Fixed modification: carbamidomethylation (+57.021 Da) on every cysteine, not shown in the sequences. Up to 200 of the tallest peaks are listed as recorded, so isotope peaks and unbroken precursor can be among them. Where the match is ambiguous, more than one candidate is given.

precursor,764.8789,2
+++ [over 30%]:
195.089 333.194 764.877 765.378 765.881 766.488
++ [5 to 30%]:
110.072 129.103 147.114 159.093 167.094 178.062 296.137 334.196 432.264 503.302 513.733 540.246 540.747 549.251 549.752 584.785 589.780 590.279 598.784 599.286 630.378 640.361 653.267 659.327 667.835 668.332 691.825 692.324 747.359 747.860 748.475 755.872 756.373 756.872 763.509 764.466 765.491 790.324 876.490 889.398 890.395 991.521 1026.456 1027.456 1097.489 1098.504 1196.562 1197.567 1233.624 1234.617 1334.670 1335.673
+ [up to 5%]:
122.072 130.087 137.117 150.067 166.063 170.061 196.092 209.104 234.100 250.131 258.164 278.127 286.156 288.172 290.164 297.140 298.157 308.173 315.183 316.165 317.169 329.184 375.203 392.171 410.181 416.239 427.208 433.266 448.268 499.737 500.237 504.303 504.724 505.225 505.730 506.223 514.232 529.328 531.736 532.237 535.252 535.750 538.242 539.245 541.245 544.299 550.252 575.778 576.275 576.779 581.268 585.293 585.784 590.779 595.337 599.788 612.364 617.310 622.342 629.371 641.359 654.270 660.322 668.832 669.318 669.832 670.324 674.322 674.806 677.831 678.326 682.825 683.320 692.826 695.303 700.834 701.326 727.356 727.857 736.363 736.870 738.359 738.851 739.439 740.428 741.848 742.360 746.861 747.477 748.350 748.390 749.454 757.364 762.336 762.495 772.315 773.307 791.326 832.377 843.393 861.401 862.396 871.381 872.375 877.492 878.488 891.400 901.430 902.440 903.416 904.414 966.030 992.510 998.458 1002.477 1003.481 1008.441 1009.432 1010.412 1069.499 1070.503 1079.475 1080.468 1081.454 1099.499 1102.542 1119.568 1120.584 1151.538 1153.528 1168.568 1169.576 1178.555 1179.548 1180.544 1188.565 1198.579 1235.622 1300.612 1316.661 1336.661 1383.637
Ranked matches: {"GHTNQDHVHAVWK": 0.99}
Modified residues: none; Molecular formula: C67H97N23O19; Calculated monoisotopic mass: 1527.7331 Da; Precursor mass error: +6.6 ppm; Share of listed intensity explained: 70%; Taxon: Homo sapiens; Order not fixed by the main ion series: none
Peak labels: 110.072 imm(H); 129.103 y1-H2O+; 130.087 y1-NH3+; 147.114 y1+; 159.093 imm(W); 167.094 a2+; 195.089 b2+; 196.092 b2+ isotope; 209.104 int HA; 258.164 int VW-CO; 278.127 b3-H2O+; 286.156 int VW; 296.137 b3+; 297.140 b3+ isotope; 308.173 int VHA; 315.183 y2-H2O+; 316.165 y2-NH3+; 317.169 y2-NH3+ isotope; 333.194 y2+; 334.196 y2+ isotope; 392.171 b4-H2O+; 410.181 b4+; 432.264 y3+; 433.266 y3+ isotope; 503.302 y4+; 504.303 y4+ isotope; 504.724 b9-H2O++; 505.225 b9-H2O++ isotope; 505.730 b9-H2O++ 2nd isotope; 513.733 b9++; 514.232 b9++ isotope; 538.242 b5+; 539.245 b5+ isotope; 540.246 b10-H2O++; 540.747 b10-H2O++ isotope; 541.245 b10-H2O++ 2nd isotope; 549.251 b10++; 549.752 b10++ isotope; 550.252 b10++ 2nd isotope; 589.780 b11-H2O++; 590.279 b11-H2O++ isotope; 590.779 b11-H2O++ 2nd isotope; 598.784 b11++; 599.286 b11++ isotope; 599.788 b11++ 2nd isotope; 617.310 y10++; 640.361 y5+; 641.359 y5+ isotope; 653.267 b6+; 654.270 b6+ isotope; 659.327 y11-NH3++; 667.835 y11++; 668.332 y11++ isotope; 668.832 y11++ 2nd isotope; 682.825 b12-H2O++; 691.825 b12++; 692.324 b12++ isotope; 692.826 b12++ 2nd isotope; 727.356 y12-H2O++; 727.857 y12-H2O++ isotope; 736.363 y12++; 736.870 y12++ isotope; 755.872 p-H2O++; 756.373 p-NH3++; 756.872 p-NH3++ isotope; 762.336 a7+; 764.877 p++; 765.378 p++ isotope; 765.881 p++ 2nd isotope; 772.315 b7-H2O+; 773.307 b7-NH3+; 790.324 b7+; 791.326 b7+ isotope; 861.401 a8+; 862.396 a8+ isotope; 871.381 b8-H2O+; 876.490 y7+; 877.492 y7+ isotope; 878.488 y7+ 2nd isotope; 889.398 b8+; 890.395 b8+ isotope; 891.400 b8+ 2nd isotope; 991.521 y8+; 998.458 a9+; 1008.441 b9-H2O+; 1009.432 b9-NH3+; 1026.456 b9+; 1027.456 b9+ isotope; 1069.499 a10+; 1070.503 a10+ isotope; 1079.475 b10-H2O+; 1097.489 b10+; 1102.542 y9-NH3+; 1119.568 y9+; 1168.568 a11+; 1169.576 a11+ isotope; 1178.555 b11-H2O+; 1179.548 b11-NH3+; 1180.544 b11-NH3+ isotope; 1196.562 b11+; 1197.567 b11+ isotope; 1198.579 b11+ 2nd isotope; 1233.624 y10+; 1234.617 y10+ isotope; 1235.622 y10+ 2nd isotope; 1316.661 y11-H2O+; 1334.670 y11+; 1335.673 y11+ isotope

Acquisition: The sample material stems from Homo sapiens. Conditions of this sample: extract: whole proteome; method: triplex SILAC (light/medium/heavy), basic reversed-phase fractionation, Q Exactive; silac mix: light DMSO, medium lenalidomide 1 uM, heavy lenalidomide 10 uM; fraction: 21. Digestion of the proteins employed trypsin. The fragmentation method was HCD.